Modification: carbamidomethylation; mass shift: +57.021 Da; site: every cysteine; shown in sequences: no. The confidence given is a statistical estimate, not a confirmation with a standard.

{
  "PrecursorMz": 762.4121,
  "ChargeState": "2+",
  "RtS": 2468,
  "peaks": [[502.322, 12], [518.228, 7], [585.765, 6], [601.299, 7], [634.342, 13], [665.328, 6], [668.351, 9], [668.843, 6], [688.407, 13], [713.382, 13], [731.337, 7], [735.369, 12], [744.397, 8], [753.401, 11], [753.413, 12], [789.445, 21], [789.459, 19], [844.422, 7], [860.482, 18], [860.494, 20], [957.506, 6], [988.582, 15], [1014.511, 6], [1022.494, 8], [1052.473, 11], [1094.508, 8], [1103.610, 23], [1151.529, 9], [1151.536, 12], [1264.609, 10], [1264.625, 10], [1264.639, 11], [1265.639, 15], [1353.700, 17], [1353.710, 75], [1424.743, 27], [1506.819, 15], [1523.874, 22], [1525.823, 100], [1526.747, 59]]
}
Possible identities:
* VASYDKATWELLK 0.99
Mods: none; Chemical formula: C71H110N16O21; Calculated mass: 1522.8031 Da
Interpreted peaks:
* 502.322 = y4
* 688.407 = y5
* 789.445 = y6
* 860.482 = y7
* 988.582 = y8
* 1103.610 = y9
* 1353.710 = y11
* 1424.743 = y12
* 735.369 = b7
* 1022.494 = b9
* 1151.536 = b10
* 1264.625 = b11
* 668.351 = y11-H2O(2+)
* 668.843 = y11-NH3(2+)
* 518.228 = b5-H2O
* 753.401 = p-H2O(2+)
* 1265.639 = b11 M+1

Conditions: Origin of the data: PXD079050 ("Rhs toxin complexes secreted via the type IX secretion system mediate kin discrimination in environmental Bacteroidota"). The sample comes from Chryseobacterium nematophagum. Sample conditions: material: culture supernatant (secreted proteins); time: overnight culture; extract: TCA precipitation. The proteins had been digested by trypsin. Acquisition instrument: timsTOF HT.